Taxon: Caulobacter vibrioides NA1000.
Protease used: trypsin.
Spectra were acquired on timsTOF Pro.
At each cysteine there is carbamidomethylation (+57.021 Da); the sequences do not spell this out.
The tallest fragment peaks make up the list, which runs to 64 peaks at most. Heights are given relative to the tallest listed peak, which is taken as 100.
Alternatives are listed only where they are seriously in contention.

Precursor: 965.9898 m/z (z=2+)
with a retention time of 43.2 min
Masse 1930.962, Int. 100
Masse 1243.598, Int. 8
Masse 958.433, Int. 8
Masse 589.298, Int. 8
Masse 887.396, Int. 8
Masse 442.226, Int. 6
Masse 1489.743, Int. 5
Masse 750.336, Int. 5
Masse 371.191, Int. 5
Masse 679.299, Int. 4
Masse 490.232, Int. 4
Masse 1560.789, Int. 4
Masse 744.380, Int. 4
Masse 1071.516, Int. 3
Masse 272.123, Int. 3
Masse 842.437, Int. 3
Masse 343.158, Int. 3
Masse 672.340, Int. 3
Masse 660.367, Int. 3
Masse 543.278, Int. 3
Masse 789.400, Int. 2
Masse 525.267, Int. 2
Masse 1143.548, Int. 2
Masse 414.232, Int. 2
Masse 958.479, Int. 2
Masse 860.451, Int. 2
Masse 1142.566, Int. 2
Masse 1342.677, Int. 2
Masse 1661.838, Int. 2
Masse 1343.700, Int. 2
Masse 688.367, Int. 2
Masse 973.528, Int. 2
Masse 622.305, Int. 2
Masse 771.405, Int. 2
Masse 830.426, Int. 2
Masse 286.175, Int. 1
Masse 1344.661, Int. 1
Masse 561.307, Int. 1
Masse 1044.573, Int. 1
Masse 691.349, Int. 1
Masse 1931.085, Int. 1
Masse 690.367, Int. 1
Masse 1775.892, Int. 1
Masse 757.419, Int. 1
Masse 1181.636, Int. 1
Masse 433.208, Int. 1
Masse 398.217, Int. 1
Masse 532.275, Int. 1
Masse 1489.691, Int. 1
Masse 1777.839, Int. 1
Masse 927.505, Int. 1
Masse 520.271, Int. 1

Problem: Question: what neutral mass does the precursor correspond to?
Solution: It is 1929.965 Da, since (m/z − 1.00728) × 2 gives that value.

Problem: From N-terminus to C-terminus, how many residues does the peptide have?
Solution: 18 residues in total.

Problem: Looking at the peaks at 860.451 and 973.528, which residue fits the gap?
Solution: The distance between the peaks is 113.077, which fits the residue mass of leucine or isoleucine (L/I), 113.084.

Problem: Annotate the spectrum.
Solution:
y5 679.299
y6 +A 750.336
y7 +H 887.396
y8 +A 958.433
y9 +L 1071.516
y10 +A 1142.566
y11 +T 1243.598
y11++ 622.305
y12 +V 1342.677
y13 +F 1489.743
y14 +A 1560.789
y15++ +V 830.426
b3 +GVD 272.123
b4 +V 371.191
b5 +A 442.226
b6 +F 589.298
b7 +V 688.367
b8 +T 789.400
b9 +A 860.451
b10 +L 973.528
b11 +A 1044.573
b12 +H 1181.636
b8-H2O 771.405
b9-H2O 842.437
a5 414.232
a6 561.307
a7 660.367
prec 1930.962
int TAL 286.175
int DVAF 433.208

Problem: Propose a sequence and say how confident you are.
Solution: GVDVAFVTALAHACALCR
P(correct): 0.99